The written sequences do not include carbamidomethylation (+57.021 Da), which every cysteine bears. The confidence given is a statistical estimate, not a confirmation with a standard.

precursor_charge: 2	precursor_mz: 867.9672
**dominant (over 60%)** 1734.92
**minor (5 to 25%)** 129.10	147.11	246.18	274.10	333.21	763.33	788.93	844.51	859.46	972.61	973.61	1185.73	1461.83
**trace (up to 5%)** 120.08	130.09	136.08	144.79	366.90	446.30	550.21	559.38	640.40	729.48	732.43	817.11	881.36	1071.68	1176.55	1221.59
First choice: TGDFENVKDGLLISVK
Est. probability: 99%
Mods: none | Chemical formula: C77H127N19O26 | Theoretical neutral mass: 1733.9200 Da | Error: -0.1 ppm | Protein: T9SS sorting signal type C domain-containing protein (SAMN05444388_1341, A0A1M5WDX0) | Position in protein: 379-394 | Precursor neutral mass: 1733.920 Da | Specificity: one end was not made by the enzyme | Stretches of unproven order: T1-G2, F4-E5, G10-L11
Ion assignments: imm. F (120.08), y1-H2O (129.10), y1-NH3 (130.09), y1 (147.11), y2 (246.18), b3 (274.10), y3 (333.21), y4 (446.30), b5 (550.21), y5 (559.38), y7 (729.48), b7 (763.33), y14++ (788.93), y8 (844.51), precursor-NH3++ (859.46), y9 (972.61), y9 iso1 (973.61), y10 (1071.68), b11 (1176.55), y11 (1185.73), y13 (1461.83), precursor (1734.92)

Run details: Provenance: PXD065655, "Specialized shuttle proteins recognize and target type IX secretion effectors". Taxon: Flavobacterium johnsoniae. Sample conditions: strain: CJ1827 (streptomycin-resistant derivative of ATCC 17061); material: cell lysate; medium: Casitone Yeast Extract (CYE); extract: anti-GFP co-immunoprecipitation after DSSO cross-linking. Proteolytic enzyme: trypsin. Acquisition instrument: Q Exactive Plus. These are deconvoluted peaks, so an ion of higher charge, the precursor included, can appear at its 1+ m/z.